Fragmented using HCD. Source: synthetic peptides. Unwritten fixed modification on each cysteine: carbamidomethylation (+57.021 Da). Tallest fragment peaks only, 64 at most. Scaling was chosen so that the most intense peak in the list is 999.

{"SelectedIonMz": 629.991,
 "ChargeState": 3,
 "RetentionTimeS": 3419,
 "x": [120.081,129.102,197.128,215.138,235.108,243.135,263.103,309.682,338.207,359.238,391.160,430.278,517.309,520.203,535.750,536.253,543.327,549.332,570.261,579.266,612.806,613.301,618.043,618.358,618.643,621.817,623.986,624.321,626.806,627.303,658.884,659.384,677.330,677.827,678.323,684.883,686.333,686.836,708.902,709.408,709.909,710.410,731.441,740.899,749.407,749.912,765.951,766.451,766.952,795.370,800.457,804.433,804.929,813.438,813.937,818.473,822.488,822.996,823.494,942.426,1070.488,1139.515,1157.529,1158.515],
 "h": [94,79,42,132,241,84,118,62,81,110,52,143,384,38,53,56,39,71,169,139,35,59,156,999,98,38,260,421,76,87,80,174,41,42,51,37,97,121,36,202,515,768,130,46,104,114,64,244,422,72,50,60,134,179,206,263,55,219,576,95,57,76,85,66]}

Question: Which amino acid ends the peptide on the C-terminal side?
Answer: Arginine, written R.

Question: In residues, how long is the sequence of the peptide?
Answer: 16 residues.

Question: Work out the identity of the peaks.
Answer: y3 at 359.238 | y4 at 430.278 | y5 at 517.309 | y6 at 618.358 | y6(2+) at 309.682 | y7 at 731.441 | y8 at 818.473 | y12(2+) at 684.883 | y13(2+) at 749.407 | y14(2+) at 813.438 | b2 at 263.103 | b3 at 391.160 | b4 at 520.203 | b6 at 795.370 | b7 at 942.426 | b8 at 1070.488 | b8(2+) at 535.750 | b9 at 1157.529 | b9(2+) at 579.266 | b11(2+) at 686.333 | y8-H2O at 800.457 | y13-NH3(2+) at 740.899 | y14-H2O(2+) at 804.433 | y14-NH3(2+) at 804.929 | b9-H2O at 1139.515 | b9-H2O(2+) at 570.261 | b10-H2O(2+) at 626.806 | b10-NH3(2+) at 627.303 | b11-H2O(2+) at 677.330 | b11-NH3(2+) at 677.827 | a2 at 235.108 | precursor-H2O(3+) at 623.986 | precursor-NH3(3+) at 624.321 | int. LT-H2O at 197.128 | int. LT at 215.138 | F immonium at 120.081 | b8(2+) iso1 at 536.253 | b11-NH3(2+) iso1 at 678.323 | b11(2+) iso1 at 686.836 | y13(2+) iso1 at 749.912 | y14(2+) iso1 at 813.937

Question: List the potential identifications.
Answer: DFQEKFFQSLTSALAR 0.99

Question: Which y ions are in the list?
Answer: y3, y4, y5, y6, y7, y8, y12, y13 and y14.